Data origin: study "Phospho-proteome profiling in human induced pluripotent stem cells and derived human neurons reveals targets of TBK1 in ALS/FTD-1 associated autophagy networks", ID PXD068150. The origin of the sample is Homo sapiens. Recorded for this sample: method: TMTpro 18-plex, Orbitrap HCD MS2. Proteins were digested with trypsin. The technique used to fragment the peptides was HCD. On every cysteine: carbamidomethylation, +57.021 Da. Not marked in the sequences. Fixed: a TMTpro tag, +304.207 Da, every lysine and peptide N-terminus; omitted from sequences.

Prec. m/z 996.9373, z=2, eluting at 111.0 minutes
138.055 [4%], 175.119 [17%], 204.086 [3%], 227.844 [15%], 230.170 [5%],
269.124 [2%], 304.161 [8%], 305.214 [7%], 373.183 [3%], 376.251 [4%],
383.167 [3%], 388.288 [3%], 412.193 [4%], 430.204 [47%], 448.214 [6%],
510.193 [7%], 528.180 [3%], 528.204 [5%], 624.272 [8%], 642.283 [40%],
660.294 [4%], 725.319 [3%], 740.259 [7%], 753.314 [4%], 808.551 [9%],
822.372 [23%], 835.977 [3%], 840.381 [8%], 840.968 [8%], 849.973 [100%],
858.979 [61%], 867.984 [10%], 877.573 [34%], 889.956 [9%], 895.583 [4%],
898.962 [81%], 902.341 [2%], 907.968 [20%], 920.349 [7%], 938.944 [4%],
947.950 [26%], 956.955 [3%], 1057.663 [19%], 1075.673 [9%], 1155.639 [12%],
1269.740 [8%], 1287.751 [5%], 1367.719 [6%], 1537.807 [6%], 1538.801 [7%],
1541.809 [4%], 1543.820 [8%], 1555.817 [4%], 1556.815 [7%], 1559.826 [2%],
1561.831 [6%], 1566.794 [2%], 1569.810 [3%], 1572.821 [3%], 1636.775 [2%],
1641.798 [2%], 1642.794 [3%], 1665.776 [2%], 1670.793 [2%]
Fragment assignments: y1 +R = 175.119, y2 +E = 304.161, y4 +GS[Phospho] = 528.180, y6 +PD = 740.259, b1 +A = 376.251, b2 +K = 808.551, y3-H3PO4 = 373.183, y4-H3PO4 = 430.204, y6-H3PO4 = 642.283, y8-H3PO4 = 920.349, b3-H3PO4 = 877.573, b5-H3PO4 = 1155.639, b7-H3PO4 = 1367.719, precursor-H3PO4++ = 947.950, whole tag = 305.214
Peptide: AKS[Phospho]PT[Phospho]PDGS[Phospho]ER
P(correct): 0.99
Other contenders: none
Precursor error: -2.6 ppm
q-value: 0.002
Protein match: YTH domain-containing protein 1 (YTHDC1, Q96MU7)
Organism: Homo sapiens
Observed mass: 1991.860 Da
Residues whose order the peaks leave open: S3-T5, P6-D7, G8-S9